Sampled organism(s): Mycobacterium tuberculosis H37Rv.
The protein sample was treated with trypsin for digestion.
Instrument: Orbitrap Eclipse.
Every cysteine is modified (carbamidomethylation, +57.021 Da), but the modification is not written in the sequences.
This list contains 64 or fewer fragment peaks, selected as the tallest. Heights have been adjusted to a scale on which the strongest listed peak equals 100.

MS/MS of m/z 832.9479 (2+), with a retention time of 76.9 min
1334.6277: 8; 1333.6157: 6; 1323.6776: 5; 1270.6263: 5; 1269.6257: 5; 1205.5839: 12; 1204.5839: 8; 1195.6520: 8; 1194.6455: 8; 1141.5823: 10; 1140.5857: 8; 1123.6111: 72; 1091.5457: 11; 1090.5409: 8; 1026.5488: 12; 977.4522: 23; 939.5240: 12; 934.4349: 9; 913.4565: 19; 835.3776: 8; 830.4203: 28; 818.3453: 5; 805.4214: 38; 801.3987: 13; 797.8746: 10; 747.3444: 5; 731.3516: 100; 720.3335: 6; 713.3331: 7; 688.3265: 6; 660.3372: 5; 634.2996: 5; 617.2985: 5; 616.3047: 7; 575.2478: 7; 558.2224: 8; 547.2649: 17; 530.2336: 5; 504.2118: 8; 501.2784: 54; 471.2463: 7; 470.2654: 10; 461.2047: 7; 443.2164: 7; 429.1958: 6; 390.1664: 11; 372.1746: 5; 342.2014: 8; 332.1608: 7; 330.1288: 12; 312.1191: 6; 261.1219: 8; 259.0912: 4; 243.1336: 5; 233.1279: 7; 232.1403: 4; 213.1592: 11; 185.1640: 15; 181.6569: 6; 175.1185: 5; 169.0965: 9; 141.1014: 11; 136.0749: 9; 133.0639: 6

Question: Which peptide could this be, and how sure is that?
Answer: VIEEAPSPLLDPQTR, probability 99%

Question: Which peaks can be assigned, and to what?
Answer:
1123.6111 y10
501.2784 y4
185.1640 a2
330.1288 internal EEA
1026.5488 y9
939.5240 y8
213.1592 b2
470.2654 y8^2
1195.6520 y11 13C
1194.6455 y11
342.2014 b3
616.3047 y5
471.2463 b4
312.1191 internal EEA-H2O
175.1185 y1
372.1746 internal IEE
1323.6776 y12
Looks chimeric with: APYENLM[Oxidation]VPSPSMGR (2+, m/z 832.89): b2 169.0965, y2 232.1403, b3 332.1608, b4 461.2047, y5 547.2649, b5 575.2478, y6 634.2996, b6 688.3265, y7 731.3516, y8 830.4203, b8 934.4349, y9 977.4522, y10 1090.5409, y11 1204.5839, y12 1333.6157